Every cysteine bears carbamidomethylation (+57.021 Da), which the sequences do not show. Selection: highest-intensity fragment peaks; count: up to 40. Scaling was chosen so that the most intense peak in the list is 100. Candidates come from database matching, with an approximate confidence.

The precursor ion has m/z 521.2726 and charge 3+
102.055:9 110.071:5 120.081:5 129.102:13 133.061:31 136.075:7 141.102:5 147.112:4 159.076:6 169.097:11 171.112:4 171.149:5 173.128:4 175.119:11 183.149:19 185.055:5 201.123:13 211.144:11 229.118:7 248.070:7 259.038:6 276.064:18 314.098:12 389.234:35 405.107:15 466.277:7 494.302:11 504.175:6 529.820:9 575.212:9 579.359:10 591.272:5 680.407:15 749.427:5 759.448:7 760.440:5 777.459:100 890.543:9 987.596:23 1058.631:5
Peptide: DCEVAPLPTIYKR (99%)
Mods: only the fixed ones | Error: -0.7 ppm | Measured neutral mass: 1560.796 Da
Labelled peaks:
mz,ion
102.055,E immonium
136.075,Y immonium
141.102,int. AP-28
169.097,int. AP
171.112,int. VA
175.119,y1
183.149,int. PL-28
201.123,int. EV-28
211.144,int. PL
229.118,int. EV
248.070,a2
276.064,b2
389.234,y6^2+
405.107,b3
466.277,y3
494.302,y8^2+
504.175,b4
529.820,y9^2+
575.212,b5
579.359,y4
680.407,y5
759.448,y6-18
760.440,y6-17
777.459,y6
890.543,y7
987.596,y8
1058.631,y9

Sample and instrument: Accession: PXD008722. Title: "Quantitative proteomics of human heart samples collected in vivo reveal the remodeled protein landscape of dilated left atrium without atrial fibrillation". Source organism: Homo sapiens. Sample details: material: right atrium biopsy; clinical group: mitral valve regurgitation; fraction: 3. Proteolytic enzyme: trypsin. Precursors were fragmented using HCD; instrument: Q Exactive.